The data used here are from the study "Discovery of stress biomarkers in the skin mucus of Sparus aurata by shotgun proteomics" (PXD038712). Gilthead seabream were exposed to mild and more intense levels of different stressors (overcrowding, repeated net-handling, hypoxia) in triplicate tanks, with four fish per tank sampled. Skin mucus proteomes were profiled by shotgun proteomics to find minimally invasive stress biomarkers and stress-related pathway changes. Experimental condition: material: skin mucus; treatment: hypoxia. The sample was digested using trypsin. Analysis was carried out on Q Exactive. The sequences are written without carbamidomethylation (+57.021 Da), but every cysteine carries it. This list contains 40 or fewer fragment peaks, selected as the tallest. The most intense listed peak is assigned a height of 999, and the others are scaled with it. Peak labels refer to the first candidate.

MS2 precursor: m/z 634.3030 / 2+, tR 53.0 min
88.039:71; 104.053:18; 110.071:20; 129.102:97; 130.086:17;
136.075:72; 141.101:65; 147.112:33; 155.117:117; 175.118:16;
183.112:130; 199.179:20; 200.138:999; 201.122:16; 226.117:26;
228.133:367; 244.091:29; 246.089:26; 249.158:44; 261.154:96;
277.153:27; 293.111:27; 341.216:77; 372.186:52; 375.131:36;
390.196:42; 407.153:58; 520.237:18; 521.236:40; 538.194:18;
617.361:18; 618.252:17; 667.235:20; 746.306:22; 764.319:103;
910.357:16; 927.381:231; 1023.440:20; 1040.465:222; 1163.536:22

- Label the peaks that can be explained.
  147.11 y1 +K, 261.15 y2 +N, 390.20 y3 +E, 521.24 y4 +M, 764.32 y6 +EN, 927.38 y7 +Y, 1040.47 y8 +I, 228.13 b2 +NI, 341.22 b3 +I, 129.10 y1-H2O, 130.09 y1-NH3, 372.19 y3-H2O, 618.25 y5-NH3, 746.31 y6-H2O, 910.36 y7-NH3, 1023.44 y8-NH3, 200.14 a2, 244.09 int. EN, 246.09 int. NM, 249.16 int. IY-CO, 277.15 int. IY, 293.11 int. YE, 375.13 int. ENM, 407.15 int. YEN, 520.24 int. IYEN, 538.19 int. YENM, 104.05 immonium M, 136.08 immonium Y

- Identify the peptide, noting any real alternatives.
  NIIYENMENK (prob. 99%)

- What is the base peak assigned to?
  m/z 200.138 = a2; the first 2 residues (NI), charge 1+, minus CO.

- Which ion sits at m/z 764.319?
  The peak at m/z 764.319 is assigned to y6, which represents the last 6 residues (ENMENK), charge 1+.